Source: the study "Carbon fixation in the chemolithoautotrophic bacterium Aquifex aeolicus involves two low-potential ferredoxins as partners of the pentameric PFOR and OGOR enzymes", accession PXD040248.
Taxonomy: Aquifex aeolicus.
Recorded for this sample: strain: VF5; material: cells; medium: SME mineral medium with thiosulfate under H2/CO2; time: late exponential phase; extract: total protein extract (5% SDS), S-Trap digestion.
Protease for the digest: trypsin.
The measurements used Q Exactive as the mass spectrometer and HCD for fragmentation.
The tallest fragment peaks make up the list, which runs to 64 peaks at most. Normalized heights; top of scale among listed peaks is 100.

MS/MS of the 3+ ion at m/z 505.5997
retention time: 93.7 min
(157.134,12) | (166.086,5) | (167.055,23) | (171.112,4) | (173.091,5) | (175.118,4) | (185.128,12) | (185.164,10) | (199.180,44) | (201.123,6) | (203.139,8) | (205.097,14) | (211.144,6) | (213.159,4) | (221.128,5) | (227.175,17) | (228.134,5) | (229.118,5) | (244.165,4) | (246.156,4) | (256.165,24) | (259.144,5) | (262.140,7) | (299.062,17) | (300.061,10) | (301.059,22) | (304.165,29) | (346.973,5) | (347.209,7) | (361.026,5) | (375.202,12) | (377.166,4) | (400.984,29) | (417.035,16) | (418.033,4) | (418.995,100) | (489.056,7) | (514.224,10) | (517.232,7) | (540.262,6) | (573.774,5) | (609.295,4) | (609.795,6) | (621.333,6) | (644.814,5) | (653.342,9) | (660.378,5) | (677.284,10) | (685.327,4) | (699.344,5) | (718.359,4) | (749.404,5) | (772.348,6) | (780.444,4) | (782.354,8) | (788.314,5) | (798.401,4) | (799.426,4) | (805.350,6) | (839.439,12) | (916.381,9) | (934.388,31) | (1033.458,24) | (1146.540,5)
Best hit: ILAALVEQYHDDK (firm)
Modified residues: none; Chemical formula: C68H107N17O22; Mass error: -0.3 ppm; Bond coverage: 10 of 12; Neutral mass: 1513.777 Da
Identified fragments:
(157.134,12) = none | (166.086,5) = none | (167.055,23) = none | (171.112,4) = none | (173.091,5) = none | (175.118,4) = none | (185.128,12) = none | (185.164,10) = none | (199.180,44) = a2 | (201.123,6) = none | (203.139,8) = none | (205.097,14) = none | (211.144,6) = none | (213.159,4) = none | (221.128,5) = none | (227.175,17) = b2 | (228.134,5) = none | (229.118,5) = none | (244.165,4) = none | (246.156,4) = none | (256.165,24) = internal LAA | (259.144,5) = none | (262.140,7) = y2 | (299.062,17) = none | (300.061,10) = none | (301.059,22) = none | (304.165,29) = none | (346.973,5) = none | (347.209,7) = none | (361.026,5) = none | (375.202,12) = none | (377.166,4) = y3 | (400.984,29) = none | (417.035,16) = none | (418.033,4) = none | (418.995,100) = none | (489.056,7) = none | (514.224,10) = y4 | (517.232,7) = y8++ | (540.262,6) = none | (573.774,5) = y9++ | (609.295,4) = y10++ | (609.795,6) = y10++ iso1 | (621.333,6) = none | (644.814,5) = y11++ | (653.342,9) = none | (660.378,5) = none | (677.284,10) = y5 | (685.327,4) = none | (699.344,5) = none | (718.359,4) = none | (749.404,5) = none | (772.348,6) = none | (780.444,4) = none | (782.354,8) = none | (788.314,5) = y6-NH3 | (798.401,4) = none | (799.426,4) = none | (805.350,6) = y6 | (839.439,12) = none | (916.381,9) = y7-H2O | (934.388,31) = y7 | (1033.458,24) = y8 | (1146.540,5) = y9